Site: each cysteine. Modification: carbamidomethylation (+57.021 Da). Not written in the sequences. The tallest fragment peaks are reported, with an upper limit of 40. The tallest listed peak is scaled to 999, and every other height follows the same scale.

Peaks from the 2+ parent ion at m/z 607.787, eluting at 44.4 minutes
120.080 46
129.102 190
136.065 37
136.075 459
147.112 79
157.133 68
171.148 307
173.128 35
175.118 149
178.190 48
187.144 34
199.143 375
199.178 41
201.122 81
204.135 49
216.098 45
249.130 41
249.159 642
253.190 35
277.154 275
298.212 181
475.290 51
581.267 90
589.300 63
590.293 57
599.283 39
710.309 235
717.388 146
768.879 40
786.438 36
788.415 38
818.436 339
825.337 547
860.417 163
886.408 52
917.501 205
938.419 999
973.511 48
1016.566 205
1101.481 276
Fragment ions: 175.118 y1 +R, 581.267 y4 +NYE, 710.309 y5 +E, 825.337 y6 +D, 938.419 y7 +L, 1101.481 y8 +Y, 277.154 b2 +IY, 249.159 a2, 136.075 immonium Y
Hits:
1. IYLDENYER - 99%
PTMs: none; Calculated monoisotopic mass: 1213.5615 Da; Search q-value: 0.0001; Species: Homo sapiens; Observed mass: 1213.559 Da; Order not fixed by the main ion series: N6-E8
Looks chimeric with: VVVVTGANTGIGK (2+, m/z 607.86): 147.112 y1, 199.143 b2, 204.135 y2, 298.212 b3, 475.290 y5, 717.388 y8, 818.436 y9, 917.501 y10, 1016.566 y11

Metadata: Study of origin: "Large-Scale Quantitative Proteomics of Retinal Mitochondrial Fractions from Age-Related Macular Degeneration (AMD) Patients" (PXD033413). The sample analysed here came from Homo sapiens. Sample details: material: retinal pigment epithelium, organelle-enriched fraction; clinical group: early AMD (Minnesota Grading System stage 2). The proteins had been digested by trypsin. For these measurements the instrument was Orbitrap Fusion Lumos.